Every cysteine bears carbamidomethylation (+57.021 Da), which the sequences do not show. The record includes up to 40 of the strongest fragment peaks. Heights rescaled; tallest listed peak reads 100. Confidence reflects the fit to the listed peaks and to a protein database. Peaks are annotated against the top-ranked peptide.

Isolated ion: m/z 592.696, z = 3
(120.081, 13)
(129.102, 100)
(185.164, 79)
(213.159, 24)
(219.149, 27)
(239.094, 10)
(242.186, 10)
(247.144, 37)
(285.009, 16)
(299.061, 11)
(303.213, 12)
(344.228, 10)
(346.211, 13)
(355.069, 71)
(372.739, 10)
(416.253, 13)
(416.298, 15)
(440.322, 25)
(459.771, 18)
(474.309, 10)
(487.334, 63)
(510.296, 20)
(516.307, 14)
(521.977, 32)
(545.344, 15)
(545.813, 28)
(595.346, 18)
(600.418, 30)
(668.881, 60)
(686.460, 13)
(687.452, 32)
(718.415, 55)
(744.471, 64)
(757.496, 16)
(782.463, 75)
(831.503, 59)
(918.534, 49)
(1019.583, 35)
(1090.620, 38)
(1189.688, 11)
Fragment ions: y2 +RK 303.213; y3 +I 416.298; y4 +A 487.334; y5 +I 600.418; y6 +S 687.452; y6^2+ 344.228; y7 +G 744.471; y7^2+ 372.739; y8 +S 831.503; y8^2+ 416.253; y9 +S 918.534; y9^2+ 459.771; y10 +T 1019.583; y10^2+ 510.296; y11 +A 1090.620; y11^2+ 545.813; y12 +V 1189.688; y12^2+ 595.346; y13^2+ +F 668.881; y14^2+ +V 718.415; y15^2+ +K 782.463; y15^3+ 521.977; b2 +VI 213.159; b4 +KV 440.322; b6 +FV 686.460; b7 +A 757.496; y1-18 129.102; a2 185.164; internal VF-28 219.149; internal IK 242.186; internal VF 247.144; internal VFV 346.211; internal KVFV 474.309; imm. F 120.081
Ranking: {"VIKVFVATSSGSIAIRK": "99%"}
Elemental formula: C81H142N22O22; Backbone bonds with an ion: 14 of 16; Taxon: Homo sapiens; Measured neutral mass: 1775.066 Da

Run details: Source species: Homo sapiens. Method used for fragmentation: HCD.